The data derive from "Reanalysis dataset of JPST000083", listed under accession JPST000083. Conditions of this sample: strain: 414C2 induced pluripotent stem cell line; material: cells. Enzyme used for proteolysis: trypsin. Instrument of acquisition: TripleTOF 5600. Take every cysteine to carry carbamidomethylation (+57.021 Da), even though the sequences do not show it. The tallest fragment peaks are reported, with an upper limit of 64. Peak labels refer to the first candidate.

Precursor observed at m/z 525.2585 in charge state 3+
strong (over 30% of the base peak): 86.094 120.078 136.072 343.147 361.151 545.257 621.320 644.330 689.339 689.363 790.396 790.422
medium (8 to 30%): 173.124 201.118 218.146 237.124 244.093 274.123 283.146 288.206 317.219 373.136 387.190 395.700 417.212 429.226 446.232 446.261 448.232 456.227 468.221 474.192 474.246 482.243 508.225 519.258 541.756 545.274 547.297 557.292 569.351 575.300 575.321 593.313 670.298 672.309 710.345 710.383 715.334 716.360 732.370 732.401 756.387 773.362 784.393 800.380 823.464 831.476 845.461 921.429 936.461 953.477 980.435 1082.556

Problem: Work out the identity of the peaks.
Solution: 790.396 (y7); 86.094 (imm(L/I)); 689.339 (y6); 120.078 (imm(F)); 343.147 (b3-H2O); 361.151 (b3); 317.219 (y3); 575.300 (y5); 218.146 (y2); 446.261 (y4); 474.246 (b4); 557.292 (y5-H2O); 274.123 (b2); 508.225 (internal-CSLF); 373.136 (internal-NEE); 519.258 (precursor-H2O(3+)); 468.221 (y8-H2O(2+)); 541.756 (y9-H2O(2+)); 773.362 (y7-NH3); 456.227 (b4-H2O); 395.700 (y7(2+)); 672.309 (y6-NH3); 387.190 (y7-NH3(2+)); 429.226 (y4-NH3)

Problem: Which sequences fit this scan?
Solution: LCSLFYTNEEVAK
Estimated probability: 99%

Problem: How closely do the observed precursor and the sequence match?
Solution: Using the theoretical m/z of 525.2571, one obtains an error of +2.7 ppm.